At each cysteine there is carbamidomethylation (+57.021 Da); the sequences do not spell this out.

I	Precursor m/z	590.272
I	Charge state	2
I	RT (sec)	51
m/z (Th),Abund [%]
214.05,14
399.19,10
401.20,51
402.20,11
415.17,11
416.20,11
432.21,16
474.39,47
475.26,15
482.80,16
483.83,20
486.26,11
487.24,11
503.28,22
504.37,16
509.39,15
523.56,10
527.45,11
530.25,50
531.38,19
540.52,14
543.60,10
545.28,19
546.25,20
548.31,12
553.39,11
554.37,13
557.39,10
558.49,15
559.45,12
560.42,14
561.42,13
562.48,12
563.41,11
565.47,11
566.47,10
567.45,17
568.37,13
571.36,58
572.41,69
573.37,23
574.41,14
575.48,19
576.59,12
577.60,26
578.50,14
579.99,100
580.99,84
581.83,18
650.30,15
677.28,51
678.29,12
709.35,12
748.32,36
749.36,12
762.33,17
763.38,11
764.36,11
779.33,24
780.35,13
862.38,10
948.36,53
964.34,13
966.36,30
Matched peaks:
401.20 → y3 +PER
530.25 → y4 +E
677.28 → y5 +F
748.32 → y6 +A
966.36 → y7 +W(diox)
483.83 → y7++
214.05 → b2 +VN
432.21 → b3 +W(diox)
503.28 → b4 +A
650.30 → b5 +F
779.33 → b6 +E
415.17 → b3-NH3
762.33 → b6-NH3
402.20 → y3 13C
531.38 → y4 13C
678.29 → y5 13C
749.36 → y6 13C
780.35 → b6 13C
Proposed peptide: VNW(diox)AFEPER
Confidence in the match: fairly high, 90%
Modified residues: dioxidation on W3
Molecular formula: C53H74N14O17
Calculated mass: 1178.5356 Da
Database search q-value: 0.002
Precursor neutral mass: 1178.529 Da
Residues whose order the peaks leave open: V1-N2, P7-R9

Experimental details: Enzyme: trypsin. Recorded on LTQ Orbitrap Velos. Fragment m/z values are accurate only to about 0.5.